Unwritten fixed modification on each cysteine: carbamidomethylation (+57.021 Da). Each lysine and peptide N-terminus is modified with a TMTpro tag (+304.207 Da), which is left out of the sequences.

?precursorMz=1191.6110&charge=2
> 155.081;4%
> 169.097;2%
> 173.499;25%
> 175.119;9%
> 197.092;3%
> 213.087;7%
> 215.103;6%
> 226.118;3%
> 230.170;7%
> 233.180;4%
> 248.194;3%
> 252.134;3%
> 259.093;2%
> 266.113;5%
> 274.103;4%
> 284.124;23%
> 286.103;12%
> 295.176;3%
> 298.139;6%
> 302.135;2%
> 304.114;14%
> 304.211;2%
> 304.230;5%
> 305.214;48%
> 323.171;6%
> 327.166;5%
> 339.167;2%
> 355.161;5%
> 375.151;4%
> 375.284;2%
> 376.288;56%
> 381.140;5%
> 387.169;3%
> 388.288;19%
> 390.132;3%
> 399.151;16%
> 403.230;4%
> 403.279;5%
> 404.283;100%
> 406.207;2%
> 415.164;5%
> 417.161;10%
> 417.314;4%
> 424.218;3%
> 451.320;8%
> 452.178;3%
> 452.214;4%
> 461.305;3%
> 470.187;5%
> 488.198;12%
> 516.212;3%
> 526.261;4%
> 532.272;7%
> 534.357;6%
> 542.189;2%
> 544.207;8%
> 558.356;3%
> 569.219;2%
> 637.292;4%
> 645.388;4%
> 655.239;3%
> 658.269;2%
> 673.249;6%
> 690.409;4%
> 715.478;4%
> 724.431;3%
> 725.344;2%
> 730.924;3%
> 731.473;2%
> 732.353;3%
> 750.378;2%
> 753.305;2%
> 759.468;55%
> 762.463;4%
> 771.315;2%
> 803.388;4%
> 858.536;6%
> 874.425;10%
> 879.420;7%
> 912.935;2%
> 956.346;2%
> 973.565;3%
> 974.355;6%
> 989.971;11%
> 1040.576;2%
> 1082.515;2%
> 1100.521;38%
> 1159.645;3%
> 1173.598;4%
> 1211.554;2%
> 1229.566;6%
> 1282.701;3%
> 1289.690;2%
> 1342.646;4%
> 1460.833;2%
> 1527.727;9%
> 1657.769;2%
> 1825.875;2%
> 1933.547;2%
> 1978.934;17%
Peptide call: VPGPAEGQLEPEAAAEEVER - high, 99%
Modified residues: only the fixed ones | Precursor mass error: +1.6 ppm | Cleavages seen: 12 of 19 | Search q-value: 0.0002 | Precursor neutral mass: 2381.207 Da | Order not fixed by the main ion series: P2-G3, P4-E6, G7-Q8, P11-E12, A15-E16, V18-E19
Fragment assignments: 175.119 -> y1+, 226.118 -> internal GPA, 252.134 -> internal PGP, 298.139 -> internal PAE, 305.214 -> tag ion, 323.171 -> internal PGPA, 355.161 -> internal GPAE, 376.288 -> a1+, 403.230 -> y3+, 404.283 -> b1+, 452.214 -> internal PGPAE, 532.272 -> y4+, 558.356 -> b3+, 732.353 -> y6+, 803.388 -> y7+, 874.425 -> y8+, 912.935 -> y17++, 989.971 -> y19++, 1040.576 -> b8+, 1082.515 -> y10-H2O+, 1100.521 -> y10+, 1211.554 -> y11-H2O+, 1229.566 -> y11+, 1282.701 -> b10+, 1342.646 -> y12+, 1527.727 -> y14+, 1978.934 -> y19+

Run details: The sample was taken from Rattus norvegicus. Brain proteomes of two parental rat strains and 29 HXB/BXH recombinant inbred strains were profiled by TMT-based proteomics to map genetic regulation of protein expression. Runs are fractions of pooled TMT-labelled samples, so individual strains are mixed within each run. Recorded for this sample: material: whole brain. The protease used was trypsin. Instrument: Orbitrap Fusion (fragmentation by HCD).